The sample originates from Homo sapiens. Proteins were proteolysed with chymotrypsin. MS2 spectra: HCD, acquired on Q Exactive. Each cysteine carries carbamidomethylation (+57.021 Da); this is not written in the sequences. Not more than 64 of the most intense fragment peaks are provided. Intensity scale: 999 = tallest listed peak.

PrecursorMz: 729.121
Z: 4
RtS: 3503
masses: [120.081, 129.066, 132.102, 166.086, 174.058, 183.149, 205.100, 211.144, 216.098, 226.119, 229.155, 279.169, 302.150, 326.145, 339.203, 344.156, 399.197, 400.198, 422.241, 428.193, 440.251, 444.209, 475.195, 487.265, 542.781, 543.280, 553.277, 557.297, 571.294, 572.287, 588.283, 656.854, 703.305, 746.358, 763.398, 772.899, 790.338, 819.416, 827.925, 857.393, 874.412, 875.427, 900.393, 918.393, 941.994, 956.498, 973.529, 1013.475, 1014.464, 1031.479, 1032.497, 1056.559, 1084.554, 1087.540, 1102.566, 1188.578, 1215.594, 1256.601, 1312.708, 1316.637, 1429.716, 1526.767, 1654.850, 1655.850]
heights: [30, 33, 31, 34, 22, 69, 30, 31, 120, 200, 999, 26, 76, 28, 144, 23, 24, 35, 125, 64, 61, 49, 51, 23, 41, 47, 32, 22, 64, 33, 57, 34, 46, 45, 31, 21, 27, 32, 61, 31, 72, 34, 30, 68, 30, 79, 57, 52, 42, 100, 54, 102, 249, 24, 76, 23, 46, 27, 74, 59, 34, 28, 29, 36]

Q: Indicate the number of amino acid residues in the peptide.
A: 27 residues long.

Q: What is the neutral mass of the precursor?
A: 2912.455 Da, the result of (m/z minus 1.00728) times 4.

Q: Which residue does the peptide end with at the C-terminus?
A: Leucine or isoleucine, written L/I.

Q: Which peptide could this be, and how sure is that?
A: GASQMLDSQLPQLTMPLPRYGSGQQPL
Match confidence: firm, 99%
Not ruled out: none

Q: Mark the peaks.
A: y2+ (229.155), y10-H2O+ (1084.554), internal-PQ (226.119), y3-H2O+ (339.203), b3+ (216.098), b10+ (1031.479), y10+ (1102.566), y12+ (1312.708), b9+ (918.393), internal-PQLTM (571.294), internal-PQLT (440.251), b6+ (588.283), b10-H2O+ (1013.475), b5+ (475.195), internal-LDSQ (444.209), y10-H2O++ isotope (543.280), b7+ (703.305), b10-NH3+ (1014.464), y10-H2O++ (542.781), y12++ (656.854), b2+ (129.066), y2-H2O+ (211.144), y1+ (132.102), b9-H2O+ (900.393), y17++ (941.994), b4-H2O+ (326.145), y14-H2O+ (1526.767), b12+ (1256.601), b8+ (790.338), b4+ (344.156), y14++ (772.899)

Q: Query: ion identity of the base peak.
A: m/z 229.155 is y2+: the last 2 residues (PL), charge 1+.

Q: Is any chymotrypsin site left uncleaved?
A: 3 found, after L6, L13 and Y20.

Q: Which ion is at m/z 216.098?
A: Identity of m/z 216.098: b3+ - the first 3 residues (GAS), charge 1+.